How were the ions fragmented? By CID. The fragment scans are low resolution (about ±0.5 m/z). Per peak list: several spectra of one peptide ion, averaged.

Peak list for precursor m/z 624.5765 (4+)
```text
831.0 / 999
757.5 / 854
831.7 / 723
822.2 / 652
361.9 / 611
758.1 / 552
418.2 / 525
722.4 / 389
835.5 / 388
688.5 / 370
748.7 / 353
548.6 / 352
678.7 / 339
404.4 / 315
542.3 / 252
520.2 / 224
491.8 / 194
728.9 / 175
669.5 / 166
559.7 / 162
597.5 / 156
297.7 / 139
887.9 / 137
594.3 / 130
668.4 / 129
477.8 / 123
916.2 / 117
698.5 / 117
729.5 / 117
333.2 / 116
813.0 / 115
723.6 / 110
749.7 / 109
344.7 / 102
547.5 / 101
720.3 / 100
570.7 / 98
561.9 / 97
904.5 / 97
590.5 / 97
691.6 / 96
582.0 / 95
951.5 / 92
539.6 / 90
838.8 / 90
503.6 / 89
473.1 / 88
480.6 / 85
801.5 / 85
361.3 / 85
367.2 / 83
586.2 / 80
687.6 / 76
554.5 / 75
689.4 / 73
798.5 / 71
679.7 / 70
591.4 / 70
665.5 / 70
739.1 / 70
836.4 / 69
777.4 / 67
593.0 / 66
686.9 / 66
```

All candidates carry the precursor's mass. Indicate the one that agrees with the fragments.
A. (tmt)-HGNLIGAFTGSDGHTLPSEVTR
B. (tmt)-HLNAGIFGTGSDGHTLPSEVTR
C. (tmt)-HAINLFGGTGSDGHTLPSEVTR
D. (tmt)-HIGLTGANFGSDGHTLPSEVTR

B: (tmt)-HLNAGIFGTGSDGHTLPSEVTR.

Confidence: 99%
Fragment annotation: 688.5 (y6), 344.7 (y6++), 801.5 (y7), 678.7 (y13++), 757.5 (y15++), 831.0 (y16++), 554.5 (y16+++), 887.9 (y17++), 916.2 (y18++), 951.5 (y19++), 367.2 (b1), 594.3 (b3), 297.7 (b3++), 665.5 (b4), 333.2 (b4++), 722.4 (b5), 361.9 (b5++), 835.5 (b6), 418.2 (b6++), 491.8 (b7++), 904.5 (b16++), 691.6 (b12-H2O++), 520.2 (b8++ or y9++), 728.9 (y14++ or b13++), 689.4 (y6 iso1), 836.4 (b6 iso1)